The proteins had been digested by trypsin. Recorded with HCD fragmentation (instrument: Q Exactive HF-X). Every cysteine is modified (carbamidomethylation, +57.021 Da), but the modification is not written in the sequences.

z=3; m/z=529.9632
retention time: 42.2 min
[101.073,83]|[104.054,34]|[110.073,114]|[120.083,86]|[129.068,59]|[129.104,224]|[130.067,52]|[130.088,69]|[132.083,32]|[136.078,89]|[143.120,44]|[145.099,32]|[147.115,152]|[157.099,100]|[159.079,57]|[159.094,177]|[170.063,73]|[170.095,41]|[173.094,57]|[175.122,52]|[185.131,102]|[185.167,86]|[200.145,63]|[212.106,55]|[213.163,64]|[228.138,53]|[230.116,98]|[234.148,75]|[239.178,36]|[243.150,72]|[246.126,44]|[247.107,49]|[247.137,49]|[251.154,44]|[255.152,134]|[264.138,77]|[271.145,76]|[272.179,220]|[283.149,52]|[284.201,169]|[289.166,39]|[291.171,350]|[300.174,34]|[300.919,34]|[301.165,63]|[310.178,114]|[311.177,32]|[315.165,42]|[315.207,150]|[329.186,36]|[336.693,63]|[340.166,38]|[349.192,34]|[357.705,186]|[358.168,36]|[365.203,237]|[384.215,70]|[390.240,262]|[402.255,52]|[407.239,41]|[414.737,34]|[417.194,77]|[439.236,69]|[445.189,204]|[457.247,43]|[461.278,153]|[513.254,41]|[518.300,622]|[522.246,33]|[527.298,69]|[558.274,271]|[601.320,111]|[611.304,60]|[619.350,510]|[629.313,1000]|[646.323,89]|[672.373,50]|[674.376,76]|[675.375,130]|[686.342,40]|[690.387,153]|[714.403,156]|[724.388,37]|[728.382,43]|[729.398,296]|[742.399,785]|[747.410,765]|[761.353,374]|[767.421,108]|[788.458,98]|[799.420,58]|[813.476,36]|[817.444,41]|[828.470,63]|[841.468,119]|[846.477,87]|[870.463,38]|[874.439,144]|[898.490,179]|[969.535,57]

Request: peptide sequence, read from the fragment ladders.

The precursor, m/z 529.9632 with charge state 3+, has neutral mass 1586.868 Da.

y ions read from the C-terminal end; the starting point is water plus a proton (19.018):
y1 147.115: +128.097 = K
y2 234.148: +87.033 = S
y3 291.171: +57.023 = G
y4 390.240: +99.069 = V
y5 461.278: +71.038 = A
y6 518.300: +57.022 = G
y7 619.350: +101.050 = T
y8 690.387: +71.037 = A
y9 747.410: +57.023 = G
y10 846.477: +99.067 = V
What is left from the last y ion to MH+: 741.40 = residues left unassigned

b series, read from the N-terminus, starting from a proton (1.007):
b(n) 445.189: +444.182 = residues left unassigned
b(n) 558.274: +113.085 = L/I
b(n) 629.313: +71.039 = A
b(n) 742.399: +113.086 = L/I
b(n) 841.468: +99.069 = V
b(n) 898.490: +57.022 = G
b(n) 969.535: +71.045 = A

Combined: (444.182 Da)LALVGATGAVGSK. These steps give only the mass of each gap. Mass does not tell L from I, so L stands for either.

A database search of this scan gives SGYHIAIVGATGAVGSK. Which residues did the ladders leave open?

The gap of 444.182 is SGYH, calculated 444.176.
The whole peptide comes to 1586.842 Da, against 1586.868 measured.

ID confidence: very high
Matched peaks: 101.07 int. GA-CO, 110.07 immonium H, 129.07 int. GA, 129.10 y1-H2O, 130.09 y1-NH3, 136.08 immonium Y, 145.10 int. AT-CO, 147.12 y1, 157.10 int. VG, 159.08 int. TG, 173.09 int. AT, 185.13 int. IA, 185.17 int. IV-CO, 212.11 int. GAT-H2O, 213.16 int. IV, 228.14 int. VGA, 230.12 int. GAT, 234.15 y2, 251.15 int. HI, 284.20 int. AIV, 291.17 y3, 310.18 y7^2, 329.19 int. VGAT, 336.69 y8-H2O^2, 365.20 y9-H2O^2, 390.24 y4, 414.74 y10-H2O^2, 417.19 a4, 445.19 b4, 461.28 y5, 518.30 y6, 558.27 b5, 601.32 a6, 611.30 b6-H2O, 619.35 y7, 629.31 b6, 672.37 y8-H2O, 690.39 y8, 714.40 a7, 724.39 b7-H2O, 729.40 y9-H2O, 742.40 b7, 747.41 y9, 813.48 a8, 828.47 y10-H2O, 841.47 b8, 846.48 y10, 898.49 b9, 969.54 b10